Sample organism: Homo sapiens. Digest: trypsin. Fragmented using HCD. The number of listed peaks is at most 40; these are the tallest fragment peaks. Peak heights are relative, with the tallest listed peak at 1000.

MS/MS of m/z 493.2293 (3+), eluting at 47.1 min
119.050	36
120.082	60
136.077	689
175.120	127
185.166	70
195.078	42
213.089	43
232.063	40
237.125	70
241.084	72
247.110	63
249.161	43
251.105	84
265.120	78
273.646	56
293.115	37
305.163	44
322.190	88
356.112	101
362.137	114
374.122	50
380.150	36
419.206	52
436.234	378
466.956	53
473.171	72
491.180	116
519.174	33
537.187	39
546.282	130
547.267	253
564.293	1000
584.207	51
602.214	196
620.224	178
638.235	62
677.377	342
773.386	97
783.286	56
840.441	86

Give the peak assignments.
  120.082 F immonium
  136.077 Y immonium
  175.120 y1
  237.125 internal YT-CO
  241.084 b2-H2O
  247.110 internal YT-H2O
  265.120 internal YT
  305.163 y2-NH3
  322.190 y2
  356.112 b3-H2O
  362.137 internal DYT-H2O
  374.122 b3
  380.150 internal DYT
  419.206 y3-NH3
  436.234 y3
  519.174 b4-H2O
  537.187 b4
  546.282 y4-H2O
  547.267 y4-NH3
  564.293 y4
  620.224 b5-H2O
  638.235 b5
  677.377 y5
  783.286 b6-H2O
  840.441 y6

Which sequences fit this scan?
EEDYTYIQNFR (99%)

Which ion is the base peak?
The peak at m/z 564.293 is assigned to y4, which represents the last 4 residues (QNFR), charge 1+.

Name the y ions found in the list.
y1, y2, y3, y4, y5 and y6.

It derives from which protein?
Type II inositol 1,4,5-trisphosphate 5-phosphatase (INPP5B, P32019), residues 336 to 346.

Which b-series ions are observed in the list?
b3, b4 and b5.